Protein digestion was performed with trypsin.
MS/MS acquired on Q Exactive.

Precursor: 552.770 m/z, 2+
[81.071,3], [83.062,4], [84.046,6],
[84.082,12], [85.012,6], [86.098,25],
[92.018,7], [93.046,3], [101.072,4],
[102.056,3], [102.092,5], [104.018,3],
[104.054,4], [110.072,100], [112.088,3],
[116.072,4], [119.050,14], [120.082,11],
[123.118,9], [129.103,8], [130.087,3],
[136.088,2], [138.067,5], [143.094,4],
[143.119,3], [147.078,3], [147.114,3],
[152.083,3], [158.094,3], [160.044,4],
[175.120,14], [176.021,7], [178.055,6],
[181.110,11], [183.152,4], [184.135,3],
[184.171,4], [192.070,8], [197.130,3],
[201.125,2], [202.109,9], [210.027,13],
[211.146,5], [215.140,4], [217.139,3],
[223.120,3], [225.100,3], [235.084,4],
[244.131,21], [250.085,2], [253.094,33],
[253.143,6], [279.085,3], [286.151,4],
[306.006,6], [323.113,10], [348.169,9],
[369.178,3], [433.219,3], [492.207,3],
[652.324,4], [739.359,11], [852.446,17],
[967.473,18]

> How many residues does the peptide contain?
9 residues.

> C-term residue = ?
Arginine, i.e. R.

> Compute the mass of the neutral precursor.
The calculation (m/z − 1.00728) × 2 returns 1103.525 Da.

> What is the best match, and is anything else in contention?
  HDLSAMFQR, probability 0.99

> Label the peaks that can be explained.
- 175.120: y1 +R
- 652.324: y5
- 739.359: y6 +S
- 852.446: y7 +L
- 967.473: y8 +D
- 253.094: b2 +HD
- 158.094: y1-NH3
- 286.151: y2-NH3
- 433.219: y3-NH3
- 235.084: b2-H2O
- 348.169: b3-H2O
- 225.100: a2
- 201.125: internal LS
- 84.046: immonium Q-NH3
- 86.098: immonium L/I
- 101.072: immonium Q
- 104.054: immonium M
- 110.072: immonium H
- 112.088: immonium R-NH3
- 120.082: immonium F

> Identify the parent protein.
5-oxoprolinase (ATP-hydrolyzing) (MSMEI_3879, I7G417), residues 251 to 259.

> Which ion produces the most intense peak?
Assignment for m/z 110.072: immonium H, i.e. the immonium ion of histidine.

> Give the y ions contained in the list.
y1, y5, y6, y7 and y8.

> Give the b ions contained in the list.
b2.